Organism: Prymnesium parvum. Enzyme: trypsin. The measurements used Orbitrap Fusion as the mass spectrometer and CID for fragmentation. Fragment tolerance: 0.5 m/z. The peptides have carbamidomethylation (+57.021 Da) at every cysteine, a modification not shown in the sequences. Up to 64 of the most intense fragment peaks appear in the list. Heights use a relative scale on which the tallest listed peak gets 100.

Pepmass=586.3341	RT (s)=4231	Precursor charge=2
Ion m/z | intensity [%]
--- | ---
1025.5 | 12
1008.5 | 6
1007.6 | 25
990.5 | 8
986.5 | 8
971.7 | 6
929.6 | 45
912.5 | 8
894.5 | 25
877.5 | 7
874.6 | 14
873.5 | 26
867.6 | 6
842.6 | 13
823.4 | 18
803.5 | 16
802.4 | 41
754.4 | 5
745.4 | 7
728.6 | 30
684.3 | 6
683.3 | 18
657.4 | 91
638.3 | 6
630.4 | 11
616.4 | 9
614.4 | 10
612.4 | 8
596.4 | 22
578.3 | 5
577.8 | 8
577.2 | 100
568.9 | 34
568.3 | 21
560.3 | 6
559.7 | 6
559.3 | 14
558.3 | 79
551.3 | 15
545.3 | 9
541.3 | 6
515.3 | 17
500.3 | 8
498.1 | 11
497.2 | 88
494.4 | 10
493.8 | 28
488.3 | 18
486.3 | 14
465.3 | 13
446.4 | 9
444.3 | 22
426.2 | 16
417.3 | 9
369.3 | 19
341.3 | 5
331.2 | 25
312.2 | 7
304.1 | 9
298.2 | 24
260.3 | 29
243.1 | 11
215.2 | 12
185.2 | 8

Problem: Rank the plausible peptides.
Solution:
* ELSNAVNLAIK (high)

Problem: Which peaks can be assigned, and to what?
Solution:
mz,ion
215.2,a2
243.1,b2
260.3,y2
312.2,b3-H2O
331.2,y3
426.2,b4-H2O
444.3,y4 or b4
465.3,y9^2+
497.2,b5-H2O
498.1,b5-H2O 13C
515.3,b5
541.3,y5-NH3
558.3,y5
559.3,y5 13C
577.2,p-H2O^2+
596.4,b6-H2O
614.4,b6
657.4,y6
728.6,y7
823.4,b8-H2O
842.6,y8
894.5,b9-H2O
929.6,y9
1007.6,b10-H2O

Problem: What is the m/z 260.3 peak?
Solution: mz=260.3; ion=y2; description=the last 2 residues (IK), charge 1+